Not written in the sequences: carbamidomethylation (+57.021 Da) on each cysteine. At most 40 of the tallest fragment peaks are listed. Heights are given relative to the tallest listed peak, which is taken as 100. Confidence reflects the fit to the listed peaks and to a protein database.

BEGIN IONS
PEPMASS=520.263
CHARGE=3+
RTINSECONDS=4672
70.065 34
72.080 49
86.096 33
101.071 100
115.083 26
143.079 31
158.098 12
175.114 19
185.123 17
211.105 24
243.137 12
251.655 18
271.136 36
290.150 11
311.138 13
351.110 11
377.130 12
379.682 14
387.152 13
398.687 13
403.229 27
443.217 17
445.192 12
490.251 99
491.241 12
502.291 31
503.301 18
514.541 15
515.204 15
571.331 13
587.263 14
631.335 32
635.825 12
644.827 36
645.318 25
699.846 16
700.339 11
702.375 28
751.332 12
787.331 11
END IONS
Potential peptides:
1. (+43.01)-VQPDSSSLAEVLDR - medium
Assigned peaks: 70.065: immonium P; 72.080: immonium V; 86.096: immonium L/I; 101.071: immonium Q; 143.079: b1; 243.137: y4-17^2; 251.655: y4^2; 271.136: b2; 290.150: y2; 377.130: int DSSS; 387.152: int PDSS; 403.229: y3; 502.291: y4; 587.263: int PDSSSL; 631.335: y5; 635.825: y12-18^2; 644.827: y12^2; 699.846: y13-18^2; 700.339: y13-17^2; 702.375: y6

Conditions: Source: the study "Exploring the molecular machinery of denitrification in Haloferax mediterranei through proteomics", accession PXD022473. Origin (species): Haloferax mediterranei ATCC 33500. Sample details: strain: R-4 (ATCC 33500); material: membrane fraction (detergent micelles); genotype: wild type; treatment: anaerobic with 50 mM nitrate (denitrifying); time: 6 days anaerobic incubation; medium: 20% salt water with 0.5% yeast extract; extract: Triton X-100 solubilised membrane proteins; method: reversed-phase peptide LC, positive ESI QTOF, Auto MS/MS. Digestion enzyme: trypsin. For these spectra the fragmentation method was CID.